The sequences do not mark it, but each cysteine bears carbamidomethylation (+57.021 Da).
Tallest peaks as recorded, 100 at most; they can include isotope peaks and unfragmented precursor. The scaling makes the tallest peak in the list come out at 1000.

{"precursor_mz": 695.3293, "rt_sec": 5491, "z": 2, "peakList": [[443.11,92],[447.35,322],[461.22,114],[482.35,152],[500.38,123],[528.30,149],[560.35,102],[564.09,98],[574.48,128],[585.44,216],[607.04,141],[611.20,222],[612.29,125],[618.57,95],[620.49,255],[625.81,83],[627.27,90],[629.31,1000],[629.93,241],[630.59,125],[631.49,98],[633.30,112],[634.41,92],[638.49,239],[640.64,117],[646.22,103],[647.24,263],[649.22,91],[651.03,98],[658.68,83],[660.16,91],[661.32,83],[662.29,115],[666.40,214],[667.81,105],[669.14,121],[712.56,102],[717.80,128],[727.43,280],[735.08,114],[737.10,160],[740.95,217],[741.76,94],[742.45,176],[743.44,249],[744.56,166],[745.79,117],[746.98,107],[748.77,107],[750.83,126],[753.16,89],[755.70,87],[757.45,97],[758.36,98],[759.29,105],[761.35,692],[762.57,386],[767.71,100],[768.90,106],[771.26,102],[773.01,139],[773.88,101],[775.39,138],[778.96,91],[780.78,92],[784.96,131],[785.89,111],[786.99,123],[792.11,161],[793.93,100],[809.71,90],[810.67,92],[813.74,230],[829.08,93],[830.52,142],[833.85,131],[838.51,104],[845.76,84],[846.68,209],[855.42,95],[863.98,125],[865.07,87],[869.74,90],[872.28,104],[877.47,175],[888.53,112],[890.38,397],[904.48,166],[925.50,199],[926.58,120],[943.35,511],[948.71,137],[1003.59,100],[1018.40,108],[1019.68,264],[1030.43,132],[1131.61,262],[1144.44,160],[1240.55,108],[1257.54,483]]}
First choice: DSPSLENSLSNLN
Probability: 99%
Mods: none
Molecular formula: C56H92N16O25
Precursor mass error: +1.5 ppm
Cleavages seen: 9 of 12
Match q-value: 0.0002
Organism: Schizosaccharomyces pombe
Stretches of unproven order: D1-S4
Assignments: 447.35 y4+ | 560.35 y5+ | 647.24 y6+ | 761.35 y7+ | 890.38 y8+ | 1003.59 y9+ | 500.38 b5+ | 629.31 b6+ | 943.35 b9+ | 1030.43 b10+ | 1144.44 b11+ | 1257.54 b12+ | 611.20 b6-H2O+ | 1240.55 b12-NH3+

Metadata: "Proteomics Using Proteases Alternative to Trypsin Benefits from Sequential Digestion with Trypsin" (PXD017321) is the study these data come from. Sample organism: Schizosaccharomyces pombe OY26. The sample: strain: oy26; material: whole cell lysate; extract: in-gel digest with AspN. The digestion used Asp-N. The peptide ions were fragmented by CID; the mass spectrometer was LTQ Orbitrap Elite. The fragment scans are low resolution (about ±0.5 m/z).